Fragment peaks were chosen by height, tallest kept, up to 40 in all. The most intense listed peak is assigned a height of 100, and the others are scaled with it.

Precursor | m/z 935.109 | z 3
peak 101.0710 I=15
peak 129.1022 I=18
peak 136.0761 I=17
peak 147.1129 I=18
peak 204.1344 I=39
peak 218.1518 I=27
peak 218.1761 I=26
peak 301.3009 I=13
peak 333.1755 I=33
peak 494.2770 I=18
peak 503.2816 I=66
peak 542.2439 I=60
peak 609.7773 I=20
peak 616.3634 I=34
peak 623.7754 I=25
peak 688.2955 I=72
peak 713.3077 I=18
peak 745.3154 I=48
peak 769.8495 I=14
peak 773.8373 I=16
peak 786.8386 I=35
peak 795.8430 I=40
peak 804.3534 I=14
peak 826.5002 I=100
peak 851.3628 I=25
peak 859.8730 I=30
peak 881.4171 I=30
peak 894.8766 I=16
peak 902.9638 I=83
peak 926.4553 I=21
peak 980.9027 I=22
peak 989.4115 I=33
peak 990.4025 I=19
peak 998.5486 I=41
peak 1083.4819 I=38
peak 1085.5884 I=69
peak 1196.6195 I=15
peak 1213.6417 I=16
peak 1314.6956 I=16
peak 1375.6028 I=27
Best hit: LSRHGSGADSDYENTQSGDPLLGLEGK 99%
Elemental formula: C116H183N35O46
Share of listed intensity explained: 79%
Cleavages seen: 15 of 26
Taxon: Mus musculus
Interpreted peaks: 147.11 -> y1, 204.13 -> y2, 333.18 -> y3, 503.28 -> y5, 616.36 -> y6, 826.50 -> y8, 998.55 -> y10, 1085.59 -> y11, 1213.64 -> y12, 1314.70 -> y13, 494.28 -> b4, 881.42 -> b9, 1083.48 -> b11, 542.24 -> b11 2+, 623.78 -> b12 2+, 1375.60 -> b13, 688.30 -> b13 2+, 745.32 -> b14 2+, 795.84 -> b15 2+, 859.87 -> b16 2+, 989.41 -> b19 2+, 129.10 -> y1-H2O, 1196.62 -> y12-NH3, 786.84 -> b15-H2O 2+, 851.36 -> b16-NH3 2+, 894.88 -> b17-NH3 2+, 980.90 -> b19-NH3 2+, 101.07 -> Q immonium, 136.08 -> Y immonium

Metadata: Material from Mus musculus was analysed. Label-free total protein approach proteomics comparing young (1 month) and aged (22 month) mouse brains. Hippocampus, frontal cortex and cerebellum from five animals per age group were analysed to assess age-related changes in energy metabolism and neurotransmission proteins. Recorded for this sample: strain: C57BL/10J; extract: SDS lysate, MED FASP LysC and trypsin digest. Protein digestion was performed with trypsin. For these measurements the instrument was Q Exactive HF and fragmentation was done by HCD.